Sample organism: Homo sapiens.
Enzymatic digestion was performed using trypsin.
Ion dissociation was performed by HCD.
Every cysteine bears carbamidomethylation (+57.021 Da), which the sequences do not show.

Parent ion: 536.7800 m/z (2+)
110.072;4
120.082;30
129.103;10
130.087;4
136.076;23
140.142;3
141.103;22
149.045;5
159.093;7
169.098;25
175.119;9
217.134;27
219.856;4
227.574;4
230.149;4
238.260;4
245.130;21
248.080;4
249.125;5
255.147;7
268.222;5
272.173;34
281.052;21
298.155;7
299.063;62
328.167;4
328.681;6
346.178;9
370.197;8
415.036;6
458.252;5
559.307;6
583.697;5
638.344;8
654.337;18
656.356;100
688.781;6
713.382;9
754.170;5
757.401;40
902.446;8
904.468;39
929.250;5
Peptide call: APFTPTWPR (confidence 0.90)
Mods: none | Chemical formula: C52H73N13O12 | Explained intensity: 66% | Bonds covered: 7 of 8 | Source protein: Cathepsin O (CTSO, P43234) | Protein's organism: Homo sapiens | Observed mass: 1071.545 Da | Residues the ladder does not order: A1-P2
Peak assignments:
  175.119 y(1)
  272.173 y(2)
  458.252 y(3)
  559.307 y(4)
  656.356 y(5)
  328.681 y(5)^2
  757.401 y(6)
  904.468 y(7)
  169.098 b(2)
  255.147 y(2)-NH3
  638.344 y(5)-H2O
  370.197 y(6)-H2O^2
  298.155 b(3)-H2O
  141.103 a(2)
  217.134 PF-CO internal
  245.130 PF internal
  249.125 FT internal
  328.167 PFT-H2O internal
  346.178 PFT internal
  120.082 F immonium
  159.093 W immonium